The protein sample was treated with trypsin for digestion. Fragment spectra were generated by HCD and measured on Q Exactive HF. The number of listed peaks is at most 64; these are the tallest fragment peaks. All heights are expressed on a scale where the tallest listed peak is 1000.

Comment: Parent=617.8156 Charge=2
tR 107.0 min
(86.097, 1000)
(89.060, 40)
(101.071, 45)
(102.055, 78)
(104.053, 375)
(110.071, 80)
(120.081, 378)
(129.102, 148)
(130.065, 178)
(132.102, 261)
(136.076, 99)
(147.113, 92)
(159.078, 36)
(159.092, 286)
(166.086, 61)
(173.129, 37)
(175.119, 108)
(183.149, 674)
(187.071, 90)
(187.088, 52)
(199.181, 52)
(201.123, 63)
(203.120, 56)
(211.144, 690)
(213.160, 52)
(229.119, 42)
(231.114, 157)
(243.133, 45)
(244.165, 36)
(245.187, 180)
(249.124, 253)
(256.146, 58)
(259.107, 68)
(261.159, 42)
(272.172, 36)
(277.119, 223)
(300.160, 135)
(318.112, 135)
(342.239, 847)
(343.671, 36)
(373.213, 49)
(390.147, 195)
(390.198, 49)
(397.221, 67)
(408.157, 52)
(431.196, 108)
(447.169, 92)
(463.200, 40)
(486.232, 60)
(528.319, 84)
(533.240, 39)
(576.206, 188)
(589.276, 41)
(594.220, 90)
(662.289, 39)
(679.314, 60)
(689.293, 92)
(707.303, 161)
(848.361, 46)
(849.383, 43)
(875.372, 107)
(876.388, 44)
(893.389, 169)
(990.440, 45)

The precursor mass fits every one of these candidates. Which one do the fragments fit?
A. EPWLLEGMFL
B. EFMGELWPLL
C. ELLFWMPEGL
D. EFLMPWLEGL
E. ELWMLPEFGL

Selected: B, EFMGELWPLL. Per candidate, the matched b and y ions number 1 for A, 10 for B, 2 for C, 3 for D and 2 for E.

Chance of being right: 99%
Matched peaks: [(132.102, "y1"), (245.187, "y2"), (342.239, "y3"), (528.319, "y4"), (277.119, "b2"), (408.157, "b3"), (594.220, "b5"), (707.303, "b6"), (893.389, "b7"), (990.440, "b8"), (259.107, "b2-H2O"), (390.147, "b3-H2O"), (447.169, "b4-H2O"), (576.206, "b5-H2O"), (689.293, "b6-H2O"), (875.372, "b7-H2O"), (102.055, "a1"), (249.124, "a2"), (679.314, "a6"), (159.078, "int. GE-CO"), (183.149, "int. PL-CO"), (187.071, "int. GE"), (211.144, "int. PL"), (243.133, "int. EL"), (318.112, "int. MGE"), (431.196, "int. MGEL"), (486.232, "int. GELW"), (86.097, "L/I immonium"), (104.053, "M immonium"), (120.081, "F immonium"), (159.092, "W immonium")]